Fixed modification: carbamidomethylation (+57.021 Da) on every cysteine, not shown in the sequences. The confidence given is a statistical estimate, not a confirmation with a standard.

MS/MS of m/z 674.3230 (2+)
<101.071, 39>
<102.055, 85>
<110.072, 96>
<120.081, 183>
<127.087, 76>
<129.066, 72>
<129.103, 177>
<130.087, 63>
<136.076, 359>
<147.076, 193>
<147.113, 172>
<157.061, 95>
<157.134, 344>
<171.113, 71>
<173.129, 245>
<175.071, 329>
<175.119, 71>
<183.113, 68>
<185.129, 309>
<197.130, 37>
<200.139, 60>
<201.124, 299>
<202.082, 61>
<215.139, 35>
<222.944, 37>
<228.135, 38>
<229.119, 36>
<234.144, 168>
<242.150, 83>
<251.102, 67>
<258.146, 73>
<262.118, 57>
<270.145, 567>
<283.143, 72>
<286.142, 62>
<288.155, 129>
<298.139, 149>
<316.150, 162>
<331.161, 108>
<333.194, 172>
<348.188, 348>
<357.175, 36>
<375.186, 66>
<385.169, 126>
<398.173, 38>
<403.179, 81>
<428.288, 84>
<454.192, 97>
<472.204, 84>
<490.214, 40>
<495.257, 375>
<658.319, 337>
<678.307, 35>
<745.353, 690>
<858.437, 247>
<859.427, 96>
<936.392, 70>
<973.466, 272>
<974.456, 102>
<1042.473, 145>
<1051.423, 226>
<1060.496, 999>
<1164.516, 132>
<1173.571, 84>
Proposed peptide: SSISDLSYFNSK, 0.99
Modifications: none; Formula: C59H90N14O22; Theoretical neutral mass: 1346.6354 Da; Precursor error: -2.9 ppm; Explained intensity: 73%; Bonds covered: 10 of 11; Precursor neutral mass: 1346.631 Da; Specificity: one end was not made by the enzyme
Peak labels: 147.113 y1, 234.144 y2, 348.188 y3, 495.257 y4, 658.319 y5, 745.353 y6, 858.437 y7, 973.466 y8, 1060.496 y9, 1173.571 y10, 175.071 b2, 288.155 b3, 375.186 b4, 490.214 b5, 129.103 y1-H2O, 130.087 y1-NH3, 331.161 y3-NH3, 1042.473 y9-H2O, 157.061 b2-H2O, 270.145 b3-H2O, 357.175 b4-H2O, 472.204 b5-H2O, 147.076 a2, 173.129 SI-CO internal, 183.113 SI-H2O internal, 201.124 SI internal, 202.082 NS internal, 229.119 DL internal, 251.102 SY internal, 262.118 FN internal, 298.139 ISD-H2O internal, 316.150 ISD internal, 398.173 SYF internal, 403.179 SISD internal, 120.081 F immonium, 136.076 Y immonium

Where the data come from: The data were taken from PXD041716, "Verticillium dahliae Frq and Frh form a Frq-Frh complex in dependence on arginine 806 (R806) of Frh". Sample organism: Verticillium dahliae JR2. Sample conditions: strain: JR2; material: mycelium; medium: simulated xylem medium; time: 2 days; extract: GFP pull-down eluate. Protein digestion was performed with trypsin. Data were collected on Q Exactive HF. These are deconvoluted peaks, so an ion of higher charge, the precursor included, can appear at its 1+ m/z.